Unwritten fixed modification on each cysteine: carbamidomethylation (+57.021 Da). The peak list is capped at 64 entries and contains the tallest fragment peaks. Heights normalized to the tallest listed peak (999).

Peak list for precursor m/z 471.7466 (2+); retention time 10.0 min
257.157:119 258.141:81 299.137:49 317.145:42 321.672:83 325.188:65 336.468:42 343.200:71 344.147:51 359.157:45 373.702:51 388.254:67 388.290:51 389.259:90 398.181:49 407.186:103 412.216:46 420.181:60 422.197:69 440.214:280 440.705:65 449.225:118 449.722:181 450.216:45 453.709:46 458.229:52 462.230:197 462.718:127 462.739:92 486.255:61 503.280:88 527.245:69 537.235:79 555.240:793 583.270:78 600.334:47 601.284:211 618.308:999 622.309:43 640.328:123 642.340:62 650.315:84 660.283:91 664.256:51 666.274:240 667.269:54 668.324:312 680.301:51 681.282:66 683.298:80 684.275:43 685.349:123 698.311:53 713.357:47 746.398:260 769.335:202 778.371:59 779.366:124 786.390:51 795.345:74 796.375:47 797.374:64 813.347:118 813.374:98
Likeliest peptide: VN[-17.0265]KDDIQK (confidence 0.75)
Neutral mass: 941.479 Da
Fragment annotation: 258.141 (y2-17), 325.188 (b3), 344.147 (internal DDI), 359.157 (internal KDD), 373.702 (y6(2+)), 388.254 (y3), 412.216 (a4), 422.197 (b4-18), 440.214 (b4), 462.739 (parent-18(2+)), 486.255 (y4-17), 503.280 (y4), 527.245 (a5), 537.235 (b5-18), 555.240 (b5), 601.284 (y5-17), 618.308 (y5), 640.328 (a6), 650.315 (b6-18), 668.324 (b6), 746.398 (y6), 778.371 (b7-18), 779.366 (b7-17), 796.375 (b7)

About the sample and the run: Biological source: Homo sapiens. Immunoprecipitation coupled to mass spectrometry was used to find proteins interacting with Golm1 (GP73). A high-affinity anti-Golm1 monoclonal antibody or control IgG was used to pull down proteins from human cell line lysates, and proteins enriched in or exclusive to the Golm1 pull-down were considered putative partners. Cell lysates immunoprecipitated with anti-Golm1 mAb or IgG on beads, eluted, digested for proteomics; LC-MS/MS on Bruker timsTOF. Experimental condition: strain: NCI-H295R; treatment: control IgG pull-down; extract: immunoprecipitation. Enzyme: trypsin. What were the spectra measured on? Bruker Daltonics timsTOF series.